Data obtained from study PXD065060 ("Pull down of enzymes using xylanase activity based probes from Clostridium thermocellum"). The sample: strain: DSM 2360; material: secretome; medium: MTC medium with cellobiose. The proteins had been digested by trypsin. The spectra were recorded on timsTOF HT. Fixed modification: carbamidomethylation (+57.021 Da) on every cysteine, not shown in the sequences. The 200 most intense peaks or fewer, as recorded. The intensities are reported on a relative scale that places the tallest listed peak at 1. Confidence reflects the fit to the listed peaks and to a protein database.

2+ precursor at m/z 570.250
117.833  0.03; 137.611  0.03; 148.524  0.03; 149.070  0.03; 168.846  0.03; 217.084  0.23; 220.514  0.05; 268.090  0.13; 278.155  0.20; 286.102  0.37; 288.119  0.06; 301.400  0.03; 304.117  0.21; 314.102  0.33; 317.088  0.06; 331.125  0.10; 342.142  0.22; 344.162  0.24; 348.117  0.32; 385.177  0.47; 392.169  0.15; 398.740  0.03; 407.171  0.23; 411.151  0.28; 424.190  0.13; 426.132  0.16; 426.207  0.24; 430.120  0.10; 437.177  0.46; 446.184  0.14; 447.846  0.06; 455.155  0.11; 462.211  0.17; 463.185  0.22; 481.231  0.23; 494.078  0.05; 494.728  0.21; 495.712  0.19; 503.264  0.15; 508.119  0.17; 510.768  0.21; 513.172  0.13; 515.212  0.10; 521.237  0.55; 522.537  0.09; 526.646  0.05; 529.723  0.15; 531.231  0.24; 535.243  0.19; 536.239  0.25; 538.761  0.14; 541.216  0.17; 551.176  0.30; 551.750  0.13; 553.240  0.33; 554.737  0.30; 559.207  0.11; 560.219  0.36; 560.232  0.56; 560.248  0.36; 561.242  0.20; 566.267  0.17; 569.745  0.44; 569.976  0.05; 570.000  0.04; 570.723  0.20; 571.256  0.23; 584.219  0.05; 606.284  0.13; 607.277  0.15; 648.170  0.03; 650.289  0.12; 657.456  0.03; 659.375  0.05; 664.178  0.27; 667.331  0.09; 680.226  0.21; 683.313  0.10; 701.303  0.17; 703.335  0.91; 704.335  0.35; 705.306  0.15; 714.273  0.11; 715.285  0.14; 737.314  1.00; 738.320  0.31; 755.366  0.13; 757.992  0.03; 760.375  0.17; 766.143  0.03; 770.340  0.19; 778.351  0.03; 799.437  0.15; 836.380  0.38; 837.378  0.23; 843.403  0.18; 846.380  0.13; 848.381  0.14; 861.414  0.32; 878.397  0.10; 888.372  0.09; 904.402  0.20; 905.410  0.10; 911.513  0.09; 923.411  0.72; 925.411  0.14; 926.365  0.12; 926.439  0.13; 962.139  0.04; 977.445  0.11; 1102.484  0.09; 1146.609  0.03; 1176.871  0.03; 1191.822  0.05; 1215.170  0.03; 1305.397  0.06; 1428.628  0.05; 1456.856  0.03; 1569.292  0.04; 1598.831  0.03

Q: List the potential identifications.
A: DTSVSENEMK (99%)

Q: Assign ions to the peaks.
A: 217.084 -> b2, 278.155 -> y2, 286.102 -> b3-H2O, 304.117 -> b3, 331.125 -> int SEN, 385.177 -> b4-H2O, 462.211 -> y8++, 521.237 -> y4, 650.289 -> y5, 715.285 -> b7-H2O, 737.314 -> y6, 738.320 -> y6 isotope, 836.380 -> y7, 837.378 -> y7 isotope, 923.411 -> y8

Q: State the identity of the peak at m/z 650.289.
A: The identity of the m/z 650.289 peak is y5: the last 5 residues (ENEMK), charge 1+.